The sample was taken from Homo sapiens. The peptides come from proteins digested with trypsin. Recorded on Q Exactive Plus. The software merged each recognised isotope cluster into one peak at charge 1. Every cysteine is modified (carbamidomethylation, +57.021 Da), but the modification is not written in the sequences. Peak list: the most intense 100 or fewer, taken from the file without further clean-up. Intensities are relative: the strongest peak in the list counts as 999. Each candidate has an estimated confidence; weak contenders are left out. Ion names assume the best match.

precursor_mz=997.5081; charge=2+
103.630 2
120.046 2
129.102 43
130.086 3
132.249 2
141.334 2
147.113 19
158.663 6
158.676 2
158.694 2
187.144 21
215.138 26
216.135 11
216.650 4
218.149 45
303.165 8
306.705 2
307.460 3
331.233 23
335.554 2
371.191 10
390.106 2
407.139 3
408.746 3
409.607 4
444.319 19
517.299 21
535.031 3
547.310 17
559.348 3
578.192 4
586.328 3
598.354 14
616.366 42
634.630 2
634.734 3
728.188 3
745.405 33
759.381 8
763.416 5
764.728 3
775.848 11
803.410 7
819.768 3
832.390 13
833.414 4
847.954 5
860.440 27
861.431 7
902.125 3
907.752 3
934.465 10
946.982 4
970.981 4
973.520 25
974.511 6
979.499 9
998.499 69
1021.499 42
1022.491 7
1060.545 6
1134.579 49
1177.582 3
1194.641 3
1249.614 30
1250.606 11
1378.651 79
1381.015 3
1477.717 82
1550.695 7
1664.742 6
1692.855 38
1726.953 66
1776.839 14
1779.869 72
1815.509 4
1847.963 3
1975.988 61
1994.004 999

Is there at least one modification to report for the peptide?
None.

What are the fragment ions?
  147.113 y1
  218.149 y2
  331.233 y3
  444.319 y4
  559.348 y5
  833.414 y7
  934.465 y8
  1021.499 y9
  1134.579 y10
  1249.614 y11
  1378.651 y12
  1477.717 y13
  803.410 y14^2+
  1692.855 y15
  1779.869 y16
  946.982 y17^2+
  215.138 b2
  517.299 b5
  616.366 b6
  745.405 b7
  860.440 b8
  973.520 b9
  1060.545 b10
  1550.695 b14
  775.848 b14^2+
  832.390 b15^2+
  1776.839 b16
  129.102 y1-H2O
  130.086 y1-NH3
  371.191 b4-H2O
  598.354 b6-H2O
  187.144 a2
  1994.004 precursor
  303.165 SSK internal
  390.106 CND internal

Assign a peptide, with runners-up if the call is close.
TLSSKVEDLSTCNDLIAK
P(correct): 0.99

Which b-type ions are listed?
b2, b5, b6, b7, b8, b9, b10, b14, b15 and b16.

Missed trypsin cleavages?
The peptide has 1, after K5.

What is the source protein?
Oxysterol-binding protein 1 (OSBP, P22059), residues 213 to 230.

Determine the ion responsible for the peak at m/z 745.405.
Peak at m/z 745.405, assigned b7: the first 7 residues (TLSSKVE), charge 1+.